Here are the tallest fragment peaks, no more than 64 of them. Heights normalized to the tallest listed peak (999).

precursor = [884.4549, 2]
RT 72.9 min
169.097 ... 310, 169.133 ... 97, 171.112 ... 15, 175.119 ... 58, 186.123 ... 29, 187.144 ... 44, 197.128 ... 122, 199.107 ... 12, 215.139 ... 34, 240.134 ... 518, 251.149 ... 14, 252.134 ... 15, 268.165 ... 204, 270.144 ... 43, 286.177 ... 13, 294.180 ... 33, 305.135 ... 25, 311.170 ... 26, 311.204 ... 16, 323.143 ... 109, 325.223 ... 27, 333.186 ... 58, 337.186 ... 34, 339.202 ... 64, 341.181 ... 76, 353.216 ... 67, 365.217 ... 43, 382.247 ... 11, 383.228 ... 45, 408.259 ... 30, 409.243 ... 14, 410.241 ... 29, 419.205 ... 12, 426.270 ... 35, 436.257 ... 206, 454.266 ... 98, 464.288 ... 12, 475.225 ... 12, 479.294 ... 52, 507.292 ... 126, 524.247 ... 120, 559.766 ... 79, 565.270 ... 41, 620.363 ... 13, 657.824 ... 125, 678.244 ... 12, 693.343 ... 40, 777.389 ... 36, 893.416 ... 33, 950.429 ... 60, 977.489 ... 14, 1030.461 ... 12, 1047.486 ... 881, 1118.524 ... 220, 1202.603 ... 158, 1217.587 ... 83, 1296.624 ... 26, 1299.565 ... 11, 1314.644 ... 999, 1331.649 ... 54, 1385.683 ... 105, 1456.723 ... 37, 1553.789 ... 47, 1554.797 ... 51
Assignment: LTPAAPVAPGGTC[Carbamidomethyl]LESAR (secure)
PTMs: carbamidomethylation on C13
Elemental formula: C75H126N22O25S
Precursor mass error: -1.8 ppm
Explained intensity: 84%
Cleavages seen: 11 of 17
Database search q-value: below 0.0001
From protein: Acetolactate synthase, catabolic, putative (SPO2885, Q5LPG3)
Protein positions: 178-195
Species: Ruegeria pomeroyi
Residues the ladder does not order: L1-T2, G11-E15, S16-A17
Fragment assignments: y(1) 175.119, y(3) 333.186, y(8) 893.416, y(9) 950.429, y(10) 1047.486, y(10)(2+) 524.247, y(11) 1118.524, y(11)(2+) 559.766, y(12) 1217.587, y(13) 1314.644, y(13)(2+) 657.824, y(14) 1385.683, y(14)(2+) 693.343, y(15) 1456.723, y(16)(2+) 777.389, b(2) 215.139, b(4) 383.228, b(5) 454.266, y(10)-17 1030.461, y(13)-18 1296.624, b(2)-18 197.128, b(3)-18 294.180, b(4)-18 365.217, b(5)-18 436.257, a(2) 187.144, a(5) 426.270, internal PA 169.097, internal VA 171.112, internal TP 199.107, internal PAA 240.134, internal TPA-18 252.134, internal APV 268.165, internal TPA 270.144, internal PAAP 337.186, internal AAPV 339.202, internal TPAA 341.181, internal PAAPVA 507.292

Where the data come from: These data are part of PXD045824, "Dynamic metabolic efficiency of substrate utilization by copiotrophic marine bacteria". The study's record names Alteromonas macleodii and Ruegeria pomeroyi DSS-3. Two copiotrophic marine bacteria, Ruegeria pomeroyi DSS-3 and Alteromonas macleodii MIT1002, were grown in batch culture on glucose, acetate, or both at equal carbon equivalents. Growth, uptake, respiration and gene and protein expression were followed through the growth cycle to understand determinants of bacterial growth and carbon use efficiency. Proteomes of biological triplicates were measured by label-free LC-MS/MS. Sample conditions: strain: DSS-3; material: cells; medium: acetate. The protease used was trypsin. MS instrument: Orbitrap Fusion.